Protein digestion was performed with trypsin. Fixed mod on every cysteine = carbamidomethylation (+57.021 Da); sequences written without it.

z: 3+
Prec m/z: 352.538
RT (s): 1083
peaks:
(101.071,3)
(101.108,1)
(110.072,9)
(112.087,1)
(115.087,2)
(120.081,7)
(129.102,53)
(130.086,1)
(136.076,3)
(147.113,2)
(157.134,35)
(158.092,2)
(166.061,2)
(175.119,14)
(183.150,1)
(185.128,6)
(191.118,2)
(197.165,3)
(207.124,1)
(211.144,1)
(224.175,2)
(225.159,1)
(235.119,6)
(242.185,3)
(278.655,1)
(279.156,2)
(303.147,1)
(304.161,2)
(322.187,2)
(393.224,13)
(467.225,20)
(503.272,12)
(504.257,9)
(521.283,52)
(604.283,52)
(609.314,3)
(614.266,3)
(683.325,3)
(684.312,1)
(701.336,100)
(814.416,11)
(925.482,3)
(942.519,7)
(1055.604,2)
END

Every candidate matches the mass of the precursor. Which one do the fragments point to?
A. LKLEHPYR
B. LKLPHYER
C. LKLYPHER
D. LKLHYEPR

The answer is LKLPHYER, option B.

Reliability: 99%
Interpreted peaks:
101.108	imm K
110.072	imm H
112.087	imm R-NH3
136.076	imm Y
158.092	y1-NH3
175.119	y1
183.150	int. LP-CO
207.124	int. PH-CO
211.144	int. LP
224.175	b2-H2O
225.159	b2-NH3
235.119	int. PH
242.185	b2
304.161	y2
467.225	y3
604.283	y4
683.325	y5-H2O
684.312	y5-NH3
701.336	y5
814.416	y6
925.482	y7-NH3
942.519	y7
1055.604	precursor